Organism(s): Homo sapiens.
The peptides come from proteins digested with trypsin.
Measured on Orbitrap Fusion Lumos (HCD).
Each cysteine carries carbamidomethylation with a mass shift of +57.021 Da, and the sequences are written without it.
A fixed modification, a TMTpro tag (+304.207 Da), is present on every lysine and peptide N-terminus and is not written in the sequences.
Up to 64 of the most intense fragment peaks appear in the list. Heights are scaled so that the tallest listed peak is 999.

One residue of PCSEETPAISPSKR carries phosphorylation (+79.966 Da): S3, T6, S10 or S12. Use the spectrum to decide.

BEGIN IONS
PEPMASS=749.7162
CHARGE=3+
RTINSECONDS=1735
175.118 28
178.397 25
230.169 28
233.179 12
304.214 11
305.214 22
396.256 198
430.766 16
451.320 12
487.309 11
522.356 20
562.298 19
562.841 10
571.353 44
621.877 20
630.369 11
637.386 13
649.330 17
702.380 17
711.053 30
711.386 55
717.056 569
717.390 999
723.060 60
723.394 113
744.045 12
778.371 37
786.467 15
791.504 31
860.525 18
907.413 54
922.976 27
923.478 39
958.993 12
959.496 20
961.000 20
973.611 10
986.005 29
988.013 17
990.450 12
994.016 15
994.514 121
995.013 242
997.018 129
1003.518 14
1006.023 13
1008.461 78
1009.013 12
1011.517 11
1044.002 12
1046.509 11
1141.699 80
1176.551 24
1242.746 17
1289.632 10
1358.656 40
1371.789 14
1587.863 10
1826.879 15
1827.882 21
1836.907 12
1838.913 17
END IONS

PCSEETPAIS[+79.9663]PSKR, with S10 as the site. What is seen for y(4)^2 at 396.256 and y(4) at 791.504 fits S10 and does not fit S12. When tested against b(6) at 1008.461, b(8) at 1176.551 and b(9) at 1289.632, the placement at S10 holds and the placement at T6 does not. Fits S10, not S3: b(4) at 778.371, b(5) at 907.413 and b(6) at 1008.461.

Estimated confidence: 99%
Marked peaks:
p-H3PO4^3 iso1 717.390
p-H3PO4^3 717.056
y(4)^2 396.256
y(8)-H3PO4 1141.699
b(6) 1008.461
b(5) 907.413
y(8)-H3PO4^2 571.353
b(10)-H3PO4 1358.656
b(4) 778.371
y(4) 791.504
y(1) 175.118
b(8) 1176.551
intact tag 305.214
y(9)-H3PO4^2 621.877
b(2) 562.298
y(5)-H3PO4 860.525
y(9)-H3PO4 1242.746
b(3) 649.330
y(5)-H3PO4^2 430.766
y(10)-H3PO4 1371.789
p-NH3^3 744.045
b(6)-H2O 990.450
y(2)^2 304.214
y(6)-H3PO4^2 487.309
y(6)-H3PO4 973.611
y(12)-H3PO4 1587.863
b(9) 1289.632